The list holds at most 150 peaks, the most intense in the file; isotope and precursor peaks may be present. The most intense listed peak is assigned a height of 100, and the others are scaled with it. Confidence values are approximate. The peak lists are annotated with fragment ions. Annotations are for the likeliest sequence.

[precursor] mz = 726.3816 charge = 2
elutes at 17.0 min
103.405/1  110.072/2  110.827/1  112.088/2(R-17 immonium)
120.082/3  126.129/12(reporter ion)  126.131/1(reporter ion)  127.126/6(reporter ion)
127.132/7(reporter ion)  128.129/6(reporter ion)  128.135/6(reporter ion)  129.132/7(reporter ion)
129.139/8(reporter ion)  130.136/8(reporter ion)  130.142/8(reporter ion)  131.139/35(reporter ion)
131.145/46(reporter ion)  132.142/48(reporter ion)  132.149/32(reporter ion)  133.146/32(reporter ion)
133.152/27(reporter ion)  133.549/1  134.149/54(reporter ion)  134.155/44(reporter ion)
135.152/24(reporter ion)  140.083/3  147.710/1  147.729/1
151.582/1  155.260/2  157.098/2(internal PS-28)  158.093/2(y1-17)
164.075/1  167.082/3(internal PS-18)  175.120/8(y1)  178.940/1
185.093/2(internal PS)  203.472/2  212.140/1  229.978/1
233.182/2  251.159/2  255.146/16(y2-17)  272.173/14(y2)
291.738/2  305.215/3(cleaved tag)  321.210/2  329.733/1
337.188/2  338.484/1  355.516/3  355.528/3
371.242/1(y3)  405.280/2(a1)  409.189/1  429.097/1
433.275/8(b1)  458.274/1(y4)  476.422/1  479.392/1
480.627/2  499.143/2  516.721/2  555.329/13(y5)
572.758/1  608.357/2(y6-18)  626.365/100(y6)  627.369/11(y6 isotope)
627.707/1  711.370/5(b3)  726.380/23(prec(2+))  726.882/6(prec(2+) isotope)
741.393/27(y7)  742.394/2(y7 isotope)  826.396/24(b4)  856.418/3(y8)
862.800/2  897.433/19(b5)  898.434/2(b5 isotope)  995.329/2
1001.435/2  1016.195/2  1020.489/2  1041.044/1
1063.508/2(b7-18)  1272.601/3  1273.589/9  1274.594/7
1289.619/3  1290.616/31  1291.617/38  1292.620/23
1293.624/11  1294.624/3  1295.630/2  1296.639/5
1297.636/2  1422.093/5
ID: (tmtpro)-QYDDAPSVPR
Conf.: 0.99
Formula: C57[13C]7H99N15[15N]2O21; Monoisotopic mass: 1450.7377 Da; Precursor error: +7.5 ppm; Bonds covered: 9 of 9; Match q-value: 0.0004; From protein: Junctional cadherin 5-associated protein (Jcad, Q5DTX6); Protein positions: 472-481; Species: Mus musculus

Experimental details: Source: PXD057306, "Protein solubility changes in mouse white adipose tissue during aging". The sample was obtained from Mus musculus. Conditions of this sample: run type: fraction series; material: white adipose tissue; fraction: basic pH reverse phase fraction 12. The digest was prepared with trypsin. Note that the data were acquired on Q Exactive HF with HCD fragmentation.